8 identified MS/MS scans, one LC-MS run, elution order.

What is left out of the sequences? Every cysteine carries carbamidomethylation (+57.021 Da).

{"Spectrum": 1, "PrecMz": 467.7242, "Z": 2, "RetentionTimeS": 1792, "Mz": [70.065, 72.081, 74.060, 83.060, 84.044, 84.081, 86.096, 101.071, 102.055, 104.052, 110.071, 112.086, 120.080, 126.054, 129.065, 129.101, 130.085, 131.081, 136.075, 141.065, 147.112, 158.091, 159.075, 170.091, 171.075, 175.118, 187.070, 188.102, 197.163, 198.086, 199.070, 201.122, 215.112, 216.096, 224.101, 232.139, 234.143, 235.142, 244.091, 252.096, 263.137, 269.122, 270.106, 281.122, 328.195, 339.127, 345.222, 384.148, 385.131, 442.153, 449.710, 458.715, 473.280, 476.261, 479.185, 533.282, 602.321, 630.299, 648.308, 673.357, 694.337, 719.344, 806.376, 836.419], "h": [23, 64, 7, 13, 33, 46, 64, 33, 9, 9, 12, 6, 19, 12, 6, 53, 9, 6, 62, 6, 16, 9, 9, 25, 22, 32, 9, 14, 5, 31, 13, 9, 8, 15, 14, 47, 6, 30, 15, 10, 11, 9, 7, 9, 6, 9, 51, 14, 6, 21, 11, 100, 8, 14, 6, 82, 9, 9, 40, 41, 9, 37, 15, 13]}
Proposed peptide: QSADGMLGR (prob. 99%)
Formula: C36H63N13O14S | Mass error: +0.0 ppm | Bond coverage: 8 of 8 | Neutral mass: 933.434 Da
Annotated peaks:
- imm. Q-NH3, 84.04
- imm. L/I, 86.10
- a1, 101.07
- imm. M, 104.05
- imm. R-NH3, 112.09
- int. SA-CO, 131.08
- int. SA-H2O, 141.07
- y1-NH3, 158.09
- int. SA, 159.08
- y1, 175.12
- int. AD, 187.07
- a2, 188.10
- b2-H2O, 198.09
- b2-NH3, 199.07
- y2-NH3, 215.11
- b2, 216.10
- y2, 232.14
- int. ADG, 244.09
- b3-H2O, 269.12
- b3-NH3, 270.11
- y3-NH3, 328.20
- y3, 345.22
- b4-H2O, 384.15
- b4-NH3, 385.13
- b5-NH3, 442.15
- prec-H2O++, 458.72
- y4, 476.26
- y5, 533.28
- y6-H2O, 630.30
- y6, 648.31
- y7, 719.34
- y8, 806.38
Probable co-eluting peptide: VYAENAIR/2 at m/z 468.25, with b2 263.14, y4 473.28, y5 602.32, y6 673.36, y7 836.42

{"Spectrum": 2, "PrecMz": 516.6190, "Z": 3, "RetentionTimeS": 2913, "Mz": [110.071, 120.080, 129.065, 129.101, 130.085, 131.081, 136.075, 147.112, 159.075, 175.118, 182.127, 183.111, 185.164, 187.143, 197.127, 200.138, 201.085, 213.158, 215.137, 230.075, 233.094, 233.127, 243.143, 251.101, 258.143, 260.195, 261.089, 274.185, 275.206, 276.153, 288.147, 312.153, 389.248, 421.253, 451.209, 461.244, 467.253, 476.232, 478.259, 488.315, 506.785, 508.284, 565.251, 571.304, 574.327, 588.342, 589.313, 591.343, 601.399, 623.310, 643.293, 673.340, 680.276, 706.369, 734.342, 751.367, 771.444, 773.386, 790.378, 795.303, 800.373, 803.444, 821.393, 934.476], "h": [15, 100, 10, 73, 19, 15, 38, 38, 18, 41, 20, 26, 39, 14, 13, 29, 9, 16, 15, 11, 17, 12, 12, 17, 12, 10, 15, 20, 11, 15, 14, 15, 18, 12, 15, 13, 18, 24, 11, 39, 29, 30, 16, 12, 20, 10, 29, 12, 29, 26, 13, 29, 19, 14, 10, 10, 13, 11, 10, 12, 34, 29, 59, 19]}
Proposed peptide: KAELENDFIVNKK (prob. 99%)
Formula: C69H114N18O22 | Mass error: -0.2 ppm | Bond coverage: 8 of 12 | Protein match: Keratin, type II cytoskeletal 8 (LOC115577207, A0A671WU88) | Protein positions: 132-144 | Neutral mass: 1546.835 Da
Annotated peaks:
- imm. F, 120.08
- y1-H2O, 129.10
- y1-NH3, 130.09
- y1, 147.11
- b2-H2O, 182.13
- b2-NH3, 183.11
- b2, 200.14
- y2, 275.21
- b3-NH3, 312.15
- y3, 389.25
- y4, 488.32
- b5, 571.30
- y5, 601.40
- b7, 800.37
Probable co-eluting peptide: VLDDLTTTR/2 at m/z 517.28, with y1 175.12, b2 213.16, y4 478.26, y5 591.34, y6 706.37, y7 821.39, y8 934.48

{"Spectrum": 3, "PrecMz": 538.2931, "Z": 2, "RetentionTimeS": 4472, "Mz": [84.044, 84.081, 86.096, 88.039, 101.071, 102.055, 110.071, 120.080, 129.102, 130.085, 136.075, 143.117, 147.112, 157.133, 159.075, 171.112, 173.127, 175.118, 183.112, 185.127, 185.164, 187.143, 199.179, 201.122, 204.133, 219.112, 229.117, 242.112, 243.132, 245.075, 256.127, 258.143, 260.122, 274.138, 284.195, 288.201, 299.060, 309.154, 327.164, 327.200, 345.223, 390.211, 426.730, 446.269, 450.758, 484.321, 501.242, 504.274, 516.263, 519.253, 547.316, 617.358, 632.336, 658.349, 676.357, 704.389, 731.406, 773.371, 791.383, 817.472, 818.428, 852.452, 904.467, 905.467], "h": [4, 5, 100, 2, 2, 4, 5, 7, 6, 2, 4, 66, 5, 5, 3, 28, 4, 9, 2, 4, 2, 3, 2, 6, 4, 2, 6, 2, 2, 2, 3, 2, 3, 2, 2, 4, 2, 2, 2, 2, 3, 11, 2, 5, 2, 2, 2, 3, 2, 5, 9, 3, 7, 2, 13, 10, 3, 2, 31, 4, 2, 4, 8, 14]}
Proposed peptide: AVSSVIEWGK (prob. 99%)
Formula: C49H78N12O15 | Mass error: +0.6 ppm | Bond coverage: 8 of 9 | Protein match: Fc gamma binding protein (FCGBP, A0A671TVG4) | Protein positions: 1769-1778 | Neutral mass: 1074.572 Da
Annotated peaks:
- imm. E-H2O, 84.04
- imm. K-NH3, 84.08
- imm. L/I, 86.10
- imm. E, 102.06
- y1-H2O, 129.10
- y1-NH3, 130.09
- a2, 143.12
- y1, 147.11
- b2, 171.11
- y2, 204.13
- int. IE, 243.13
- int. VSS-H2O, 256.13
- b3, 258.14
- int. VSS, 274.14
- b4-H2O, 327.16
- y3, 390.21
- y4-H2O, 501.24
- y4, 519.25
- y5, 632.34
- y6, 731.41
- y7, 818.43
- y8, 905.47

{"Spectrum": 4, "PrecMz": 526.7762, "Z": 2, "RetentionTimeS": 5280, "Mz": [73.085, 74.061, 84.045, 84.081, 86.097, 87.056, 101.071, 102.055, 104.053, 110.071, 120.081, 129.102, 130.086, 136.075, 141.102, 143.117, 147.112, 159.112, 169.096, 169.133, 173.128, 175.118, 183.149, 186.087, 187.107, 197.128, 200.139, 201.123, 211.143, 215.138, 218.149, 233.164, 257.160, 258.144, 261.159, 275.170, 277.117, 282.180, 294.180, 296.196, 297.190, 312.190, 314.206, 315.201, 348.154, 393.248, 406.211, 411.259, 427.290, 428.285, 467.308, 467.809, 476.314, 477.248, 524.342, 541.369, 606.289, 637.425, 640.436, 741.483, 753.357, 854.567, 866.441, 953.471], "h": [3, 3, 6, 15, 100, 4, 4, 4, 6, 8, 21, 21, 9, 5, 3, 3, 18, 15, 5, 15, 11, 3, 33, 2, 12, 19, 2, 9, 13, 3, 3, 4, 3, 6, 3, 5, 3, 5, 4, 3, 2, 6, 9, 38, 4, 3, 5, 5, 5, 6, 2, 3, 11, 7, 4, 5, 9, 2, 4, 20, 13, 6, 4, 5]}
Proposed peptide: VSLFEAMQK (prob. 99%)
Formula: C47H77N11O14S | Mass error: +0.6 ppm | Bond coverage: 8 of 8 | Protein match: Plectin b (LOC115567390, A0A671WSJ2) | Protein positions: 3489-3497 | Neutral mass: 1051.538 Da
Annotated peaks:
- imm. E-H2O, 84.05
- imm. K-NH3, 84.08
- imm. L/I, 86.10
- imm. Q, 101.07
- imm. E, 102.06
- imm. M, 104.05
- imm. F, 120.08
- y1-H2O, 129.10
- y1-NH3, 130.09
- y1, 147.11
- a2, 159.11
- b2-H2O, 169.10
- int. SL-CO, 173.13
- b2, 187.11
- int. SL, 201.12
- int. LF-CO, 233.16
- y2-H2O, 257.16
- y2-NH3, 258.14
- int. LF, 261.16
- y2, 275.17
- int. FE, 277.12
- b3-H2O, 282.18
- int. FEA, 348.15
- y3, 406.21
- y4, 477.25
- y5, 606.29
- y6, 753.36
- y7, 866.44
- y8, 953.47
Probable co-eluting peptide: VPITVIIPAK/2 at m/z 525.85, with b2 197.13, y2 218.15, y3 315.20, b4 411.26, y4 428.29, y5 541.37, y6 640.44, y7 741.48, y8 854.57

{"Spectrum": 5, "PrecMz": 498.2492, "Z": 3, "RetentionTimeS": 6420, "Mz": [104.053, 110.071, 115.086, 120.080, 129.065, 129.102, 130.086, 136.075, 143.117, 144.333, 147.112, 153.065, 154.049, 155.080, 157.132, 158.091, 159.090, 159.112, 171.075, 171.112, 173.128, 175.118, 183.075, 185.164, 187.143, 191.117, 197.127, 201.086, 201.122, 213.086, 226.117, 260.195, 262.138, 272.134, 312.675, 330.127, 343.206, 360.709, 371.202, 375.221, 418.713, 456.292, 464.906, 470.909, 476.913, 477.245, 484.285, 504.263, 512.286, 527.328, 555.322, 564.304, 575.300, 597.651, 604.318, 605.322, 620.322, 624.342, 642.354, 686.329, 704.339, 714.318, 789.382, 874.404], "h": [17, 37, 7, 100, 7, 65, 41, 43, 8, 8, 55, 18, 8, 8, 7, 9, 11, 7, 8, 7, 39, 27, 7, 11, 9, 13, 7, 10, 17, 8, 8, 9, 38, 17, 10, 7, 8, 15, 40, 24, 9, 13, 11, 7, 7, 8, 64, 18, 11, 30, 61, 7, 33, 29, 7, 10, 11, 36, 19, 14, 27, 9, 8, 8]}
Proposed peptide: RDVLASM[+15.9949]EAELDK (prob. 99%)
Formula: C61H105N17O24S | Mass error: +1.2 ppm | Bond coverage: 11 of 12 | Protein match: Desmoplakin b (LOC115591463, A0A671W225) | Protein positions: 917-929 | Neutral mass: 1491.726 Da
Annotated peaks:
- imm. M, 104.05
- y1-H2O, 129.10
- y1-NH3, 130.09
- y1, 147.11
- int. EA-H2O, 183.08
- int. EA, 201.09
- y2, 262.14
- b2, 272.13
- b6-H2O++, 312.68
- int. EAE, 330.13
- a3, 343.21
- b3, 371.20
- y3, 375.22
- a4, 456.29
- prec-CH4SO+++, 476.91
- prec-CH4SO+++ isotope, 477.25
- b4, 484.29
- y4, 504.26
- a5, 527.33
- b5, 555.32
- y5, 575.30
- b6-H2O, 624.34
- b6, 642.35
- y6-H2O, 686.33
- y6, 704.34
- b7, 789.38
- y8-CH4SO, 874.40

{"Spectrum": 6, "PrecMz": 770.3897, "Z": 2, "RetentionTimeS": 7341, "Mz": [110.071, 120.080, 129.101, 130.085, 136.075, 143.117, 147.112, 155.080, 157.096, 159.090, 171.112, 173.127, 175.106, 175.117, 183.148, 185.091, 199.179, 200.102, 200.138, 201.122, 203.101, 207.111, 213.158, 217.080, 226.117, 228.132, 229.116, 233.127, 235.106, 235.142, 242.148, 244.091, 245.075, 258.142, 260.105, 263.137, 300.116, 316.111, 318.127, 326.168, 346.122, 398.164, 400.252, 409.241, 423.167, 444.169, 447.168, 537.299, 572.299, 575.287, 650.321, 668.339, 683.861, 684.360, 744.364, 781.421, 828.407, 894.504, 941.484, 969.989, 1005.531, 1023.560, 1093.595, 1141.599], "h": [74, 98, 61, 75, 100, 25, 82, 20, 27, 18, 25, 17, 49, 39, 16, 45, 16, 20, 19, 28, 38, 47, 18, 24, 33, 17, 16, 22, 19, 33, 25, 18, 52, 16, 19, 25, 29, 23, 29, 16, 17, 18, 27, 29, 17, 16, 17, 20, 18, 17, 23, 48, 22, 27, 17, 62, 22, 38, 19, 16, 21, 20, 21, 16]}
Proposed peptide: TTDEAQIIMQYVK (prob. 99%)
Formula: C67H110N16O23S | Mass error: -0.1 ppm | Bond coverage: 9 of 12 | Protein match: Poly [ADP-ribose] polymerase (PARP1, A0A671XE96) | Protein positions: 807-819 | Neutral mass: 1538.765 Da
Annotated peaks:
- y1-H2O, 129.10
- y1-NH3, 130.09
- imm. Y, 136.08
- y1, 147.11
- a2, 175.11
- b2-H2O, 185.09
- b2, 203.10
- b3-H2O, 300.12
- int. DEA, 316.11
- b3, 318.13
- int. TDE, 346.12
- y3, 409.24
- int. MQY, 423.17
- int. DEAQ, 444.17
- b4, 447.17
- y4, 537.30
- y5, 668.34
- y6, 781.42
- y7, 894.50
- y8-NH3, 1005.53
- y9, 1093.60

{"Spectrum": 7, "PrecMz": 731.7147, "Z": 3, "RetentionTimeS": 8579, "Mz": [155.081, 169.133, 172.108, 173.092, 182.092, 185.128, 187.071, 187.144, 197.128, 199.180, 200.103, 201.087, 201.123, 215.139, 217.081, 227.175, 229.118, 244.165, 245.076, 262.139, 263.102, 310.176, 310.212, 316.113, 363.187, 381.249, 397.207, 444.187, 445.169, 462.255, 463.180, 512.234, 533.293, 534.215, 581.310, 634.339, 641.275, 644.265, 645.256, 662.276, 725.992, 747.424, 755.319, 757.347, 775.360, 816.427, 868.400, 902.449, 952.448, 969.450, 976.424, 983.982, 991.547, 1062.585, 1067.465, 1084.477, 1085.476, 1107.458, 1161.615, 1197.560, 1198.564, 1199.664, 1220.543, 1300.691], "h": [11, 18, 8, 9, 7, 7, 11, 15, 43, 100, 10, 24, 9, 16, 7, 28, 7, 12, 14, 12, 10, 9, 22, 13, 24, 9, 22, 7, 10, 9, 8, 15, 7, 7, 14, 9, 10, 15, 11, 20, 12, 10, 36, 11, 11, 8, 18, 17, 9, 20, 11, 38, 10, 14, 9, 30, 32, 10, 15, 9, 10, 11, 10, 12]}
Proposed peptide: LIYGDSLMTHAMILTAVTDK (prob. 99%)
Formula: C97H161N23O30S2 | Mass error: +0.1 ppm | Bond coverage: 12 of 19 | Protein match: Bleomycin hydrolase (BLMH, A0A671WIL6) | Protein positions: 370-389 | Neutral mass: 2192.122 Da
Annotated peaks:
- y3-H2O++, 173.09
- a2, 199.18
- b2, 227.18
- y2, 262.14
- y3, 363.19
- y4, 462.26
- y5, 533.29
- y6, 634.34
- y7, 747.42
- y15++, 816.43
- y17++, 902.45
- y18++, 983.98
- y9, 991.55
- y10, 1062.59
- y12, 1300.69

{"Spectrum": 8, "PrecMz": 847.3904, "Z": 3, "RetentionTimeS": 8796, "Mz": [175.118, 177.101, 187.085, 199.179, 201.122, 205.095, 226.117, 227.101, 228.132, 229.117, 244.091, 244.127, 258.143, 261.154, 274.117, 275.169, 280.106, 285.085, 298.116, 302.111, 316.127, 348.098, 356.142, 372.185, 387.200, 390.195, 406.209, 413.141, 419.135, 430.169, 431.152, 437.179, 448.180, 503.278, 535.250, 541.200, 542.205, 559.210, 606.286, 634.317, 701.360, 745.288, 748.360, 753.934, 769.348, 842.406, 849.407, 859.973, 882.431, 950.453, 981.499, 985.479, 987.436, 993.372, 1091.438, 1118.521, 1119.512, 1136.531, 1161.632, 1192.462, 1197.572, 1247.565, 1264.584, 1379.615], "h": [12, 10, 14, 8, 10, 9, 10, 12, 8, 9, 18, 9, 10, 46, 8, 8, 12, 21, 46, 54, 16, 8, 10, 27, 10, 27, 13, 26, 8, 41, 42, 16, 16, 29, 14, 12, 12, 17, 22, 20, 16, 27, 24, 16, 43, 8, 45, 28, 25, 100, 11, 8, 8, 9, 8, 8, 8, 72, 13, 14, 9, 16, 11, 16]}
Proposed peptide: GFYSLPEEGESFSEVIYAEMQK (prob. 90%)
Formula: C115H166N24O39S | Mass error: +1.1 ppm | Bond coverage: 9 of 21 | Protein match: Heterogeneous nuclear ribonucleoprotein U (HNRNPU, A0A671WKQ2) | Protein positions: 565-586 | Neutral mass: 2539.149 Da
Annotated peaks:
- a2, 177.10
- b2-H2O, 187.09
- b2, 205.10
- y2-NH3, 258.14
- y2, 275.17
- y3, 406.21
- b4-H2O, 437.18
- y4, 535.25
- y5, 606.29
- y6, 769.35
- y7, 882.43
- y8, 981.50
- y10, 1197.57

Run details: The sample material stems from Sparus aurata. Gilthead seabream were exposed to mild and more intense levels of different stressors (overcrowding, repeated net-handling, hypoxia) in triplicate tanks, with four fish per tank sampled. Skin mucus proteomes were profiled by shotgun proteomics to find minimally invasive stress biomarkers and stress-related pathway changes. Skin mucus diluted, solubilised with DTT/EDTA buffer, cleaned up with a 2D clean-up kit, SP3 preparation, trypsin/LysC digestion; nanoLC C18 (50 cm) on Q Exactive, positive DDA top-10 HCD. Sample conditions: material: skin mucus; treatment: repeated net-handling. Protein digestion was performed with trypsin. Spectrometer: Q Exactive.